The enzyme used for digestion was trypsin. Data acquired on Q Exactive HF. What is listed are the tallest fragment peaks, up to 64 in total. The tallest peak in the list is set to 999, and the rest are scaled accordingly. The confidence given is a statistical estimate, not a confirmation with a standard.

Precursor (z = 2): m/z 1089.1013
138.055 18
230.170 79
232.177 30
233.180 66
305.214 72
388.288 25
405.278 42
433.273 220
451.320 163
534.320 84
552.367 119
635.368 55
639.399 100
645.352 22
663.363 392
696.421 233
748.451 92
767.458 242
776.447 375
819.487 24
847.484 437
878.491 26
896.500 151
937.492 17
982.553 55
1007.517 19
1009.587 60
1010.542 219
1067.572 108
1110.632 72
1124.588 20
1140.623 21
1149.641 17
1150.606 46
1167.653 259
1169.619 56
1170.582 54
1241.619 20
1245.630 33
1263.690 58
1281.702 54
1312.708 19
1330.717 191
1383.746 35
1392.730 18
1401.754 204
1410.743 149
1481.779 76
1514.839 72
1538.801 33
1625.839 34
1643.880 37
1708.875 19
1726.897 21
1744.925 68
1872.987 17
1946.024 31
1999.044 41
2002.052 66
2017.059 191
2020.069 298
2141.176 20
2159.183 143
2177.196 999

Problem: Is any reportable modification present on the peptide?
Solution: Yes, as follows: a TMTpro tag on the N-terminus and a TMTpro tag on K15.

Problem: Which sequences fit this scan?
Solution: [+304.2071]-QTEIAYGTLEAGSTK[+304.2071]
ID confidence: very strong
Not ruled out: -

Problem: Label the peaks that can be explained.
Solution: {"tag ion": 305.214, "a(1)": 405.278, "b(1)": 433.273, "y(1)": 451.320, "b(2)": 534.320, "y(2)": 552.367, "a(3)": 635.368, "y(3)": 639.399, "b(3)-H2O": 645.352, "b(3)": 663.363, "y(4)": 696.421, "a(4)": 748.451, "y(5)": 767.458, "b(4)": 776.447, "a(5)": 819.487, "b(5)": 847.484, "y(6)-H2O": 878.491, "y(6)": 896.500, "a(6)": 982.553, "y(7)": 1009.587, "b(6)": 1010.542, "b(7)": 1067.572, "y(8)": 1110.632, "y(9)-H2O": 1149.641, "b(8)-H2O": 1150.606, "y(9)": 1167.653, "b(9)-H2O": 1263.690, "b(9)": 1281.702, "y(10)-H2O": 1312.708, "y(10)": 1330.717, "y(11)-H2O": 1383.746, "b(10)-H2O": 1392.730, "y(11)": 1401.754, "b(10)": 1410.743, "b(11)": 1481.779, "y(12)": 1514.839, "b(12)": 1538.801, "b(13)": 1625.839, "y(13)": 1643.880, "b(14)-H2O": 1708.875, "y(14)": 1744.925, "precursor": 2177.196}

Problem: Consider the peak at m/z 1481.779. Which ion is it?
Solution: The identity of the m/z 1481.779 peak is b(11): the first 11 residues (QTEIAYGTLEA), charge 1+.

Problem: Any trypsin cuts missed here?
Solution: There are none.